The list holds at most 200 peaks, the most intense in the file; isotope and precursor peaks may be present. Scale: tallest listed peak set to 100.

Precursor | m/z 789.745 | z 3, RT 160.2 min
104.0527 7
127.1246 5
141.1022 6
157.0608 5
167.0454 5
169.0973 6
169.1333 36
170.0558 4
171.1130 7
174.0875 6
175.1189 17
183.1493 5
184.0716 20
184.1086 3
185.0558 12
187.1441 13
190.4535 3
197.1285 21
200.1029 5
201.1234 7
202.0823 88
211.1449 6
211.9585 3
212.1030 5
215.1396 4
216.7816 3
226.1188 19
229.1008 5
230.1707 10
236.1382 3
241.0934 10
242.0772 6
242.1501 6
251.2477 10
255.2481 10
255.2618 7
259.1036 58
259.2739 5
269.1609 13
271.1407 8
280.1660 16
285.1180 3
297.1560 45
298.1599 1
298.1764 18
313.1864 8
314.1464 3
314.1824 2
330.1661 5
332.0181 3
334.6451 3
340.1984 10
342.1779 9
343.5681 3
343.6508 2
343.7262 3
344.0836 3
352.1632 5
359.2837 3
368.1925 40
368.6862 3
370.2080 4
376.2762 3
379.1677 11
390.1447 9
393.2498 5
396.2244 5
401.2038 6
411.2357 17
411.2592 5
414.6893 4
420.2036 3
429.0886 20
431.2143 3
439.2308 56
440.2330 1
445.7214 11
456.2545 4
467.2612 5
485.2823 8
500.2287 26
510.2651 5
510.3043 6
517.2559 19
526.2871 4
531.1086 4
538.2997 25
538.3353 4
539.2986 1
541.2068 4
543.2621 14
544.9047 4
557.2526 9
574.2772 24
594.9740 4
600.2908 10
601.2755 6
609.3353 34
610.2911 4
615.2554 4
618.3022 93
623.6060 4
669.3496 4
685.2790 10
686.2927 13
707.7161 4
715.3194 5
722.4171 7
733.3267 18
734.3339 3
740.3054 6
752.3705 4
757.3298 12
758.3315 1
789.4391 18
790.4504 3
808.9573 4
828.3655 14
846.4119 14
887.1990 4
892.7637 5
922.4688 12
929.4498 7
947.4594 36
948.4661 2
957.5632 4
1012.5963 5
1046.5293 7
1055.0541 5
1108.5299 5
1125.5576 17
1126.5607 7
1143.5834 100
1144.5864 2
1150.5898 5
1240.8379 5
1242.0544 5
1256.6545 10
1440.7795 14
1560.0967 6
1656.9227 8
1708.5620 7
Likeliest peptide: NSGMPAGAAAVAILPVTLDTPMNR
Estimated probability: 0.99
Modified residues: none
Formula: C101H171N29O32S2
Measured neutral mass: 2366.213 Da
Peak annotations: 1143.5834 -> y10 | 618.3022 -> y5 | 202.0823 -> b2 | 259.1036 -> b3 | 439.2308 -> int. PAGAAA | 297.1560 -> int. PAGA | 368.1925 -> int. PAGAA | 947.4594 -> y8 | 169.1333 -> int. PV-CO | 500.2287 -> y4-NH3 | 197.1285 -> int. PV | 184.0716 -> b2-H2O | 226.1188 -> int. PAG | 517.2559 -> y4 | 298.1764 -> int. PVT | 733.3267 -> y6 | 175.1189 -> y1 | 280.1660 -> int. PVT-H2O | 1440.7795 -> y13 | 828.3655 -> b10 | 846.4119 -> y7 | 187.1441 -> int. TL-CO | 686.2927 -> b8 | 185.0558 -> b2-NH3 | 757.3298 -> b9 | 600.2908 -> y5-H2O | 241.0934 -> b3-H2O | 1256.6545 -> y11 | 390.1447 -> b4 | 271.1407 -> int. AGAA | 313.1864 -> int. AAAV | 171.1130 -> int. AV | 1046.5293 -> y9 | 929.4498 -> y8-H2O | 201.1234 -> int. VT | 104.0527 -> imm. M | 242.1501 -> int. AAV | 211.1449 -> int. LP | 174.0875 -> a2 | 242.0772 -> b3-NH3 | 740.3054 -> b9-NH3 | 169.0973 -> int. PA | 141.1022 -> int. PA-CO | 601.2755 -> y5-NH3 | 229.1008 -> int. MP | 330.1661 -> int. TLD | 127.1246 -> tag reporter | 183.1493 -> int. LP-CO | 200.1029 -> int. AGA | 411.2592 -> int. LPVT | 715.3194 -> y6-H2O | 1055.0541 -> y21 2+ | 615.2554 -> b7 | 215.1396 -> int. TL | 526.2871 -> int. PVTLD | 541.2068 -> b6-NH3 | 420.2036 -> y3 | 431.2143 -> int. TLDT | 734.3339 -> y6 13C | 1144.5864 -> y10 13C | 948.4661 -> y8 13C | 758.3315 -> b9 13C | 298.1599 -> int. PAGA 13C | 440.2330 -> int. PAGAAA 13C

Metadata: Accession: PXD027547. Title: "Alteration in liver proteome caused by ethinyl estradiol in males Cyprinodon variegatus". Sample source (organism): Cyprinodon variegatus. Conditions of this sample: run type: fraction series; material: liver; sex: male; TMT mix: 5 ethinyl estradiol 100 ng/L pools and 5 solvent control (DMSO) pools; time: 7 days exposure. Digestion protease: trypsin. Instrument | LTQ Orbitrap Elite.